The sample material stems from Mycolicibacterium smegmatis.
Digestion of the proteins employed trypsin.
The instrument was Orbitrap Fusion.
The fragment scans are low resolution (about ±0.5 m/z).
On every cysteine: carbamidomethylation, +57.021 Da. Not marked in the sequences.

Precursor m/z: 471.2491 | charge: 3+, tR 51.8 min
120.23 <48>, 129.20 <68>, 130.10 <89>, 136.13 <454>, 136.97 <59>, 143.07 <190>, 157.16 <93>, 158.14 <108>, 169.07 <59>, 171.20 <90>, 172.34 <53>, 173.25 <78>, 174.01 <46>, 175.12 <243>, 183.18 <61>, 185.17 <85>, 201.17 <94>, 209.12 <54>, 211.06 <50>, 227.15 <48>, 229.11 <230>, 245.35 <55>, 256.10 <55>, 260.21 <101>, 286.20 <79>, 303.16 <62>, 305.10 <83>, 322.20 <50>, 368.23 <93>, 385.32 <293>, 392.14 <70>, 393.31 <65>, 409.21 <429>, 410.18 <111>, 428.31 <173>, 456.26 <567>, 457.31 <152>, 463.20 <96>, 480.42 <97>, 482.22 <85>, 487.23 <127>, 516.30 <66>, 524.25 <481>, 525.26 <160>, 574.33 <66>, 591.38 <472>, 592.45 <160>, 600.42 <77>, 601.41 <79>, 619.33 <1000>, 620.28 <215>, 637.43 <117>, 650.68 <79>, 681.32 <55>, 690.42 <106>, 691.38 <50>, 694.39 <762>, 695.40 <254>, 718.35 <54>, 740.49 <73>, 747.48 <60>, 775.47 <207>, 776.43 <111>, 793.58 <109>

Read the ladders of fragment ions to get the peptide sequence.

Converting the precursor at m/z 471.2491 (3+) to neutral mass gives 1410.725 Da.

Reading the y ions from the C-terminus, with water plus a proton (19.018) as the start:
y1 175.12: +156.10 = R
y2 322.20: +147.08 = F
y3 409.21: +87.01 = S
y4 524.25: +115.04 = D
y5 637.43: +113.18 = L/I
y6 694.39: +56.96 = G
y7 793.58: +99.19 = V
The gap from the last y ion to the whole peptide (MH+) is 618.15, which corresponds to a stretch that the mass alone does not identify

b series (read from the N-terminus; start 1.007, a proton):
b2 256.10: +255.09 = maybe R + V; order not shown
b3 385.32: +129.22 = E
b4 456.26: +70.94 = A
b6 718.35: +262.09 = maybe D + F, or D + M(+15.99), or M + M, or V + Y; order not shown
b7 775.47: +57.12 = G

Given the precursor mass, the b ion at 456.26 and the y ion at 793.58 break bonds that are 162.90 apart: Y

These steps get as far as [255.09 Da]EAYVGLDSFR, leaving the gaps open. Each L may be isoleucine.

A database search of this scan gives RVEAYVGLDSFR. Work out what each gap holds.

RV weighs 255.170, for the gap of 255.09.
The peptide's calculated mass is 1410.726 Da.

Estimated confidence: secure, 99%
Annotation: 120.23 is imm F, 136.13 is imm Y, 157.16 is y1-H2O, 158.14 is y1-NH3, 175.12 is y1, 229.11 is b4++, 256.10 is b2, 322.20 is y2, 368.23 is b3-NH3, 385.32 is b3, 409.21 is y3, 410.18 is y3 M+1, 428.31 is a4, 456.26 is b4, 457.31 is b4 M+1, 524.25 is y4, 525.26 is y4 M+1, 591.38 is a5, 601.41 is b5-H2O, 619.33 is b5 or b11++, 637.43 is y5, 694.39 is y6, 695.40 is y6 M+1, 718.35 is b6, 775.47 is b7, 776.43 is b7 M+1, 793.58 is y7